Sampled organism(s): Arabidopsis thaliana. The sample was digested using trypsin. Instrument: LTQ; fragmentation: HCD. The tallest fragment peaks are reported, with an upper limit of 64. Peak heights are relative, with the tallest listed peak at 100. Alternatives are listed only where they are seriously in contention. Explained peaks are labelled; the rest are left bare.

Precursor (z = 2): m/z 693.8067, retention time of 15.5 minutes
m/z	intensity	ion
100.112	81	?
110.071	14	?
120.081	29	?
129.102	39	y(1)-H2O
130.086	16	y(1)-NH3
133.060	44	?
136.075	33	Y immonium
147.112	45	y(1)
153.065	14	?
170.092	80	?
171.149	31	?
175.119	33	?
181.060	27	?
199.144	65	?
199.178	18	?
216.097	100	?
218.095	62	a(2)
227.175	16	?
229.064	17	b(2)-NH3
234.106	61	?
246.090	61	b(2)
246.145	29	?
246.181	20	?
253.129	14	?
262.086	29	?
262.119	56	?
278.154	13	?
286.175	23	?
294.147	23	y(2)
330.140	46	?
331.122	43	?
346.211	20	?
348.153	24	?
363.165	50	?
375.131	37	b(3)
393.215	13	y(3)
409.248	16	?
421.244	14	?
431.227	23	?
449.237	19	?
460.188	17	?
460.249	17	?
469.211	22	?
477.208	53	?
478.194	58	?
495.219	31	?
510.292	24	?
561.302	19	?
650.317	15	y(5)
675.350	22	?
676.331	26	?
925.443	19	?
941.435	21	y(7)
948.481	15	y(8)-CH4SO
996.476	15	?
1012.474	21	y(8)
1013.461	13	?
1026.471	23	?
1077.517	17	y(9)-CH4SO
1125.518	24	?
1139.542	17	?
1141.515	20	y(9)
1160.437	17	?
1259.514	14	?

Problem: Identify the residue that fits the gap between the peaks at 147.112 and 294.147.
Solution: Gap: 147.035 | Match: methionine (M) with oxidation | Residue mass: 147.035

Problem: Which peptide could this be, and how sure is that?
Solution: NMEAYQEQVM(+15.99)K (confidence 0.99)

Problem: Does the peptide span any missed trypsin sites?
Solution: None.